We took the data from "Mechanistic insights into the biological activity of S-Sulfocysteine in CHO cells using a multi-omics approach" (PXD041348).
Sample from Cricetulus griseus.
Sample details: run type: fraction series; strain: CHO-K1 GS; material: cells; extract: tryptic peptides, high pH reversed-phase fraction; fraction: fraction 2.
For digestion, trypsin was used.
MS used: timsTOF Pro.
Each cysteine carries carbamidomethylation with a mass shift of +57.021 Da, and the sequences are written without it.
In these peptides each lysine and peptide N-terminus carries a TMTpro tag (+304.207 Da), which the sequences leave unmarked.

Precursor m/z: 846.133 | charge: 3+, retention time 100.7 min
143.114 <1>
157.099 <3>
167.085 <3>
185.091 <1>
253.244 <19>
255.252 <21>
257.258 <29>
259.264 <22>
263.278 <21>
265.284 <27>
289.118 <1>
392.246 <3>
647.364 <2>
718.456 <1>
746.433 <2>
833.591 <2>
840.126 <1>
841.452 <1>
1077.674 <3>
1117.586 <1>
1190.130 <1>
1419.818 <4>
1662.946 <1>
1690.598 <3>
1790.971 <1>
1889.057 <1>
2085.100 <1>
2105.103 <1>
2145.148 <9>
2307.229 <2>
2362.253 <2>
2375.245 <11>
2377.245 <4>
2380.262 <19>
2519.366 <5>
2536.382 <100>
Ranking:
- SPSAVQQDNLDEDLIRK	fairly high, 90%
Monoisotopic mass: 2535.3790 Da | Protein's organism: Cricetulus griseus | Neutral mass: 2535.377 Da
Matched peaks: y(4) 833.59 | y(6) +ED 1077.67 | y(9) +NLD 1419.82 | y(12) +QQD 1790.97 | y(16) 2145.15 | b(1) +S 392.25 | b(4) +PSA 647.36 | b(5) +V 746.43 | b(8) +QQD 1117.59 | precursor-H2O+++ 840.13 | precursor 2536.38